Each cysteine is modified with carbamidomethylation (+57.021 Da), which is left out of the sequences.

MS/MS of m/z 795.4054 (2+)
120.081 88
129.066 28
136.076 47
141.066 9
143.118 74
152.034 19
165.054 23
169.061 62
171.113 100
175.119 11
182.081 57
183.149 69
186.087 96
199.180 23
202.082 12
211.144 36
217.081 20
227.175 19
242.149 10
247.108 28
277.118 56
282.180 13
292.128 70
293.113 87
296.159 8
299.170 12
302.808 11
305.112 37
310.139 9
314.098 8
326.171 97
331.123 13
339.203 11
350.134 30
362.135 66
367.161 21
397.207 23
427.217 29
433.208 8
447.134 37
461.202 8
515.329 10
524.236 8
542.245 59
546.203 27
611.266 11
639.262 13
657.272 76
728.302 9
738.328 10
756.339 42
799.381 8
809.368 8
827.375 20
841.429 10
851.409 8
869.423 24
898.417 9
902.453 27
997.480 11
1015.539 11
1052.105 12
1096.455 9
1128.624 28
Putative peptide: AVAPIDTDDVLLGQY
How sure: firm, 99%
Competing matches: none found
Mods: none
Calculated mass: 1588.7985 Da
Mass error: -1.4 ppm
Bond coverage: 8 of 14
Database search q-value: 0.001
From protein: Glucose-6-phosphate 1-dehydrogenase (ZWF1, P11412)
Position in protein: 280-294
Residues whose order the peaks leave open: A1-V2, I5-D9
Fragment matches:
136.076 → immonium Y
143.118 → a2
171.113 → b2
182.081 → y1
242.149 → b3
282.180 → internal-API
292.128 → y2-H2O
293.113 → y2-NH3
299.170 → internal-LGQ
310.139 → y2
326.171 → internal-PID
339.203 → b4
350.134 → y3-NH3
367.161 → y3
397.207 → internal-APID
427.217 → internal-PIDT
447.134 → internal-DTDD
542.245 → internal-PIDTD
657.272 → internal-PIDTDD
898.417 → b9
997.480 → b10

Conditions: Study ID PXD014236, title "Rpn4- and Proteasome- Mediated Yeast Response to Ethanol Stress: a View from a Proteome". The sample was prepared from Saccharomyces cerevisiae. Cells lysed by sonication in ProteaseMAX, reduced, alkylated, trypsin digested, desalted on Oasis HLB. Nano LC C18 (120 min gradient) on Q Exactive HF, DDA top 15. The sample: medium: YPD. enzyme=trypsin. These spectra were measured on Q Exactive HF.